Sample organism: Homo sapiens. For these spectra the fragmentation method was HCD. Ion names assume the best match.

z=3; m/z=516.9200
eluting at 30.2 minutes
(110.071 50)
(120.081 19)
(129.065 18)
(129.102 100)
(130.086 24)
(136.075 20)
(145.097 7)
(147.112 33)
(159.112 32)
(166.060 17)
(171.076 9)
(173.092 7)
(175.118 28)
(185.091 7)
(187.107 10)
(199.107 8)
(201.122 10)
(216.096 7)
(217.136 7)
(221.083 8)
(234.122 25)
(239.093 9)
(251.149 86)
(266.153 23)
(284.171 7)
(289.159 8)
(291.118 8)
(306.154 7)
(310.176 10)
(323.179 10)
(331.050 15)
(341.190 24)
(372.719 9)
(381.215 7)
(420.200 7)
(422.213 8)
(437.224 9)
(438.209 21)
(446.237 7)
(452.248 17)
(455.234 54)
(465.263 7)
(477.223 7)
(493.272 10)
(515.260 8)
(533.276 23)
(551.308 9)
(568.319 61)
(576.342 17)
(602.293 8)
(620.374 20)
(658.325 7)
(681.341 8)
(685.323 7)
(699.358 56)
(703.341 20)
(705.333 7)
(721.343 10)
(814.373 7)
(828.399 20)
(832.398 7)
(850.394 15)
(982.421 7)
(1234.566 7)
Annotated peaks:
147.112 → y1 +K
284.171 → y2 +H
341.190 → y3 +G
455.234 → y4 +N
568.319 → y5 +I
699.358 → y6 +M
828.399 → y7 +E
1234.566 → y11
446.237 → b4
533.276 → b5 +S
721.343 → b7 +ST
850.394 → b8 +E
129.102 → y1-H2O
130.086 → y1-NH3
323.179 → y3-H2O
437.224 → y4-H2O
438.209 → y4-NH3
199.107 → b2-NH3
515.260 → b5-H2O
602.293 → b6-H2O
703.341 → b7-H2O
159.112 → int(SV-CO)
187.107 → int(SV)
422.213 → int(INGH)
110.071 → H immonium
Proposed sequence: KSVMSSTEMINGHK, probability 99%
Formula: C63H109N19O22S2; Share of listed intensity explained: 55%; Backbone bonds with an ion: 10 of 13; Protein match: DnaJ homolog subfamily B member 8 (DNAJB8, Q8NHS0); Neutral mass: 1547.738 Da; Residues whose order the peaks leave open: K1-V3, S6-T7